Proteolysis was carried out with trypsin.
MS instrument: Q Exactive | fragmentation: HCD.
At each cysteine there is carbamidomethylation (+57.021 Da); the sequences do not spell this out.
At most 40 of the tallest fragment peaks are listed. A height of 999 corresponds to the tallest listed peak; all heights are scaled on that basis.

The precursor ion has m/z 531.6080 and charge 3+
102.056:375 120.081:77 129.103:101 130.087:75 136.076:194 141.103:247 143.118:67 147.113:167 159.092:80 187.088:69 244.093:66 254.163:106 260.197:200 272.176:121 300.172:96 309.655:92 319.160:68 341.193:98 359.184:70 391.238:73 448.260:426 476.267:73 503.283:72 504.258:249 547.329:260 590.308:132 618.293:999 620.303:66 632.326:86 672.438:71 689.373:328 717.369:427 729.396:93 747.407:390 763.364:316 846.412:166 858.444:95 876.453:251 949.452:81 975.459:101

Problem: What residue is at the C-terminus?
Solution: Lysine, written K.

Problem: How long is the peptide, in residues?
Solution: Peptide length = 14 residues.

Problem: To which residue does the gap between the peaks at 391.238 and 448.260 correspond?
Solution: The match is glycine (G): gap 57.022, residue mass 57.021.

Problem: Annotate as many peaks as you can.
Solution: y1 +K (147.113), y2 +L (260.197), y3 +M (391.238), y4 +G (448.260), y5 +V (547.329), y7 +EA (747.407), y8 +E (876.453), b2 +RP (254.163), b3 +S (341.193), b4 +Y (504.258), b5 2+ +N (309.655), b6 +V (717.369), b6 2+ (359.184), b7 +E (846.412), b8 +E (975.459), y1-H2O (129.103), y1-NH3 (130.087), y7-H2O (729.396), y8-H2O (858.444), a6 (689.373), Imm-E (102.056), Imm-Y (136.076)

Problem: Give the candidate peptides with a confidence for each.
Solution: RPSYNVEEAVGMLK
P(correct): 99%

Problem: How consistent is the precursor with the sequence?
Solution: Using the theoretical m/z of 531.6082, one obtains an error of -0.4 ppm.

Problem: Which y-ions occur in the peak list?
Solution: y1, y2, y3, y4, y5, y7 and y8.

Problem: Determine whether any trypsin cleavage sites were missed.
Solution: None present.

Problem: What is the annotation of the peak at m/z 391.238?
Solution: mz=391.238; ion=y3; description=the last 3 residues (MLK), charge 1+